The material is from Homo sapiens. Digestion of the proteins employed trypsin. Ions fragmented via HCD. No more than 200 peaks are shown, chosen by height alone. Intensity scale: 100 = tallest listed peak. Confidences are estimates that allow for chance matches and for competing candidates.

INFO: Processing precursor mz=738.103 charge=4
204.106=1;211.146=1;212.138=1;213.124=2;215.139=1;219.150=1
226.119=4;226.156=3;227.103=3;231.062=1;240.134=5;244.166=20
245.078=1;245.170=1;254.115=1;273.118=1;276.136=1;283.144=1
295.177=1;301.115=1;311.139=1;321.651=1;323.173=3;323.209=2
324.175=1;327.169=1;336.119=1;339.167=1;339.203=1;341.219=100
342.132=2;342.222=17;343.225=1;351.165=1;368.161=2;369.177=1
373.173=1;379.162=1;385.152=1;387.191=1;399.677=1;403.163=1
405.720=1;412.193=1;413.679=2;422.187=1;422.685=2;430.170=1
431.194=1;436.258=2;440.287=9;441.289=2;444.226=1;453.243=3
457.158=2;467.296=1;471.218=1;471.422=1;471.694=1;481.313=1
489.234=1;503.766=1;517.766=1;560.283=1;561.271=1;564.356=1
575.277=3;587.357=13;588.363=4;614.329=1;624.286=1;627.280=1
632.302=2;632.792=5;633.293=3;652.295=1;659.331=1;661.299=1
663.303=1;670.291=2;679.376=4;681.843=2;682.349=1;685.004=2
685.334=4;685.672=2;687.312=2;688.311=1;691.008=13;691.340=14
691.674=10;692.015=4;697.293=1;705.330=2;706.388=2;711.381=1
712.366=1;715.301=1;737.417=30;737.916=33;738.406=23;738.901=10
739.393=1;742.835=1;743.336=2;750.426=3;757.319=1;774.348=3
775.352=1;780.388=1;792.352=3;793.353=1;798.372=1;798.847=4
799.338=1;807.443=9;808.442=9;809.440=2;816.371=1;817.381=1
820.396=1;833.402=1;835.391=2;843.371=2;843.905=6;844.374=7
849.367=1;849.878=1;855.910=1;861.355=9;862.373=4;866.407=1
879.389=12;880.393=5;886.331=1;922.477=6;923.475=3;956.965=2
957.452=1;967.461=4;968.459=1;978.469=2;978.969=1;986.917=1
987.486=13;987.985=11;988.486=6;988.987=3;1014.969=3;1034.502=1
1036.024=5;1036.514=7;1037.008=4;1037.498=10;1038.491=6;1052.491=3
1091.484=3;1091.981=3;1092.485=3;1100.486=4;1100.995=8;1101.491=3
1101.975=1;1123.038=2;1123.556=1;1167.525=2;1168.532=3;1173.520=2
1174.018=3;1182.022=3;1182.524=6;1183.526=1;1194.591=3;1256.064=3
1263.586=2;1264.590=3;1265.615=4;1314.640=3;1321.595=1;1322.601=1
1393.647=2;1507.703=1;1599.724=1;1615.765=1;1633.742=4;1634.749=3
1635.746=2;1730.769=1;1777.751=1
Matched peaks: y2 +PK (244.166), y3 +P (341.219), y4 +V (440.287), y5 +F (587.357), y6 +Y (750.426), y7 +G (807.443), y8 +D (922.477), y9 +D (1037.498), y11 +PE (1263.586), y11²⁺ (632.302), y17²⁺ (987.486), y18²⁺ +P (1036.024), y18³⁺ (691.008), y20²⁺ +SS (1123.038), b3 +EKE (387.191), b6 +NGF (705.330), b7 +S (792.352), b8 +S (879.389), b12 (1314.640), b15²⁺ +KDE (843.905), b17²⁺ +PE (956.965), b20²⁺ +DDG (1100.486), b21²⁺ +Y (1182.022), y2-H2O (226.156), y3-H2O (323.209), y4-NH3²⁺ (212.138), y15-NH3²⁺ (866.407), y17-H2O²⁺ (978.469), b2-H2O (240.134), b3-H2O (369.177), b6-H2O (687.312), b7-H2O (774.348), b8-NH3 (862.373), b8-H2O²⁺ (431.194), b15-NH3²⁺ (835.391), b20-H2O²⁺ (1091.484), b21-NH3²⁺ (1173.520), b25-NH3²⁺ (1393.647), int. PQ (226.119), int. EP (227.103), int. DD (231.062), int. DE (245.078), int. YF-CO (283.144), int. ENG (301.115), int. YF (311.139), int. PPQ (323.173), int. DGY (336.119), int. PQI (339.203), int. DEP (342.132), int. GYF (368.161), int. KDE (373.173), int. GFSS (379.162), int. PPQI (436.258), int. PEDD (457.158), int. PQIK (467.296), int. PPQIK (564.356), int. PPQIKD (679.376), y2 M+1 (245.170), int. PPQ M+1 (324.175), y3 M+1 (342.222), y3 M+2 (343.225), y4 M+1 (441.289), y5 M+1 (588.363), b6-H2O M+1 (688.311), y18³⁺ M+1 (691.340), y18³⁺ M+2 (691.674), y18³⁺ M+3 (692.015), b7-H2O M+1 (775.352), b7 M+1 (793.353), y7 M+1 (808.442), y7 M+2 (809.440), b8 M+1 (880.393), y8 M+1 (923.475), y17-H2O²⁺ M+1 (978.969), y17²⁺ M+1 (987.985), y17²⁺ M+2 (988.486), y17²⁺ M+3 (988.987), b20-H2O²⁺ M+1 (1091.981), b20-H2O²⁺ M+2 (1092.485), b20²⁺ M+1 (1100.995), b20²⁺ M+2 (1101.491), b21-NH3²⁺ M+1 (1174.018), b21²⁺ M+1 (1182.524)
Peptide: EKENGFSSPPQIKDEPEDDGYFVPPK, very strong, 99%
PTMs: none; Intensity explained: 61%; Cleavages seen: 15 of 25; Taxon: Homo sapiens